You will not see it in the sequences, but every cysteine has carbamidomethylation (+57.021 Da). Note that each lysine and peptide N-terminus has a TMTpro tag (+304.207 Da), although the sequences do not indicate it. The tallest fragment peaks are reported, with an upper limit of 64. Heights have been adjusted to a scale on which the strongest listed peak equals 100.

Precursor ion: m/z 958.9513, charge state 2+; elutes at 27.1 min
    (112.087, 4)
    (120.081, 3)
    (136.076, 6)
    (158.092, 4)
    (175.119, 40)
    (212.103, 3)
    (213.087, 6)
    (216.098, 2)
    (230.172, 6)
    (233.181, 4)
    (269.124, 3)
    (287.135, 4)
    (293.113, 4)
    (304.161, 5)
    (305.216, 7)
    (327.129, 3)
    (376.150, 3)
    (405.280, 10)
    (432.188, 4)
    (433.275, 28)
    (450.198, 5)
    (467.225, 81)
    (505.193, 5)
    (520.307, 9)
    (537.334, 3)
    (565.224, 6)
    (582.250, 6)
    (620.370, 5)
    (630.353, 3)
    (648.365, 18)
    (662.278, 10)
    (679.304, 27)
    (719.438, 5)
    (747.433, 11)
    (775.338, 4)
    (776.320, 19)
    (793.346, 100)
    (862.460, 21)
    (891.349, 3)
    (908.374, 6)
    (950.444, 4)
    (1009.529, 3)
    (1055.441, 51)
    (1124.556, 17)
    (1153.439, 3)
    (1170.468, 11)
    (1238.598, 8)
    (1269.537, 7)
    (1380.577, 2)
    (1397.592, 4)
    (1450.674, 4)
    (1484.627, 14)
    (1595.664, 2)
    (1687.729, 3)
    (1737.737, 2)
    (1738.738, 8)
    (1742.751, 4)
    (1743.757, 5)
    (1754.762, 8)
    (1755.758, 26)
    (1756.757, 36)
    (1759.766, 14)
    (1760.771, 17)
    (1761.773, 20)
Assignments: 112.09: immonium R-NH3, 120.08: immonium F, 136.08: immonium Y, 158.09: y1-NH3, 175.12: y1, 212.10: internal NP, 213.09: internal PD, 216.10: internal SQ, 287.14: y2-NH3, 293.11: internal YE, 304.16: y2, 305.22: intact tag, 327.13: internal DNP, 376.15: internal PDY, 405.28: a1, 433.28: b1, 450.20: y3-NH3, 467.23: y3, 505.19: internal PDYE, 520.31: b2, 565.22: y4-NH3, 582.25: y4, 620.37: a3, 630.35: b3-H2O, 648.37: b3, 662.28: y5-NH3, 679.30: y5, 719.44: a4, 747.43: b4, 775.34: y6-H2O, 776.32: y6-NH3, 793.35: y6, 862.46: b5, 891.35: y7-NH3, 908.37: y7, 950.44: precursor-NH3(2+), 1009.53: b6, 1055.44: y8, 1124.56: b7, 1153.44: y9-NH3, 1170.47: y9, 1238.60: b8, 1269.54: y10, 1380.58: y11-NH3, 1397.59: y11, 1450.67: b10, 1484.63: y12
Top hit: QSQVDFDNPDYER 99%
Modifications: only the fixed ones
Elemental formula: C76[13C]7H122N20[15N]2O30
Calculated monoisotopic mass: 1915.8873 Da
Precursor error: +0.4 ppm
Bond coverage: 12 of 12
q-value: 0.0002
Protein: Hypoxia-inducible factor 1-alpha inhibitor (HIF1AN, Q9NWT6)
Taxon: Homo sapiens

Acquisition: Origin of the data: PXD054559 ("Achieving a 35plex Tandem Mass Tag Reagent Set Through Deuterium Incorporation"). In terms of species, the sample is from Homo sapiens. Sample details: material: cells. Proteins were subjected to digestion with trypsin. Ion dissociation was performed by HCD.